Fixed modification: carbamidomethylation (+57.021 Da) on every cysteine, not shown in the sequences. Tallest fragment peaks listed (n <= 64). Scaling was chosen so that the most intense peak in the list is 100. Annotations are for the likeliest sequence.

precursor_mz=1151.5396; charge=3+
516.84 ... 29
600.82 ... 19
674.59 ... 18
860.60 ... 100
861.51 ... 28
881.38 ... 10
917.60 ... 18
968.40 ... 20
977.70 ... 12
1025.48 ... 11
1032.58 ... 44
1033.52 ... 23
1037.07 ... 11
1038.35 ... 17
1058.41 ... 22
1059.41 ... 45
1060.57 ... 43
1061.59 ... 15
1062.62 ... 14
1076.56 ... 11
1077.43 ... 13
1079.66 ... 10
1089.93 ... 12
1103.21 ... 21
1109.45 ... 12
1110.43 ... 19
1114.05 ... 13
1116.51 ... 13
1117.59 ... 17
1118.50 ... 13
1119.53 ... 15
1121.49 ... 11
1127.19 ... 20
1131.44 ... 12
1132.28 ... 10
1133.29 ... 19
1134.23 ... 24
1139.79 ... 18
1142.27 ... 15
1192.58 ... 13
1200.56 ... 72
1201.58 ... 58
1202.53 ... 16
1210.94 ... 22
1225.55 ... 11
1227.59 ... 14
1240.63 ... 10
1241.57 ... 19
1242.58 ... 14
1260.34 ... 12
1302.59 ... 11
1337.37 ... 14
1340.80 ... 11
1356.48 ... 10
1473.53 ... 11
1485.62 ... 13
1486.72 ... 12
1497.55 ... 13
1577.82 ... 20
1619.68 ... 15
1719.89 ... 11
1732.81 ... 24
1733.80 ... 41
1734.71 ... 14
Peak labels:
mz,ion
1032.58,y9
516.84,y9 2+
1200.56,y11 +PA
600.82,y11 2+
674.59,y12 2+ +F
1719.89,y16
860.60,y16 2+
1025.48,b10
1302.59,b13 +GGY
1619.68,b16 +TSE
1732.81,b17 +I
1210.94,b24 2+
1121.49,b12-H2O
1117.59,b22-H2O 2+
1033.52,y9 iso1
1201.58,y11 iso1
Candidate sequences:
#1 NNAPPPETGFGGYTSEIPFGAFPAPGPYDSQLR isolated at M+1, 0.25
#2 N[+0.9840]NAPPPETGFGGYTSEIPFGAFPAPGPYDSQLR, 0.05

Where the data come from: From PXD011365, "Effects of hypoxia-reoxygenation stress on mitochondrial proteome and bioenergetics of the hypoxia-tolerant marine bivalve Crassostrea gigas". In terms of species, the sample is from Magallana gigas. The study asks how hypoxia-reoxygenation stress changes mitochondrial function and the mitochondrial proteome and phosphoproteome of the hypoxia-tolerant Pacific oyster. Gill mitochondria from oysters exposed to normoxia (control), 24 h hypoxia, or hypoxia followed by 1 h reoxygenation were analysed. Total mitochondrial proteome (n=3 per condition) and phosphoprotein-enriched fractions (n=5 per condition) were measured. The protease used was trypsin. Fragment masses are of low resolution, good to about 0.5 m/z.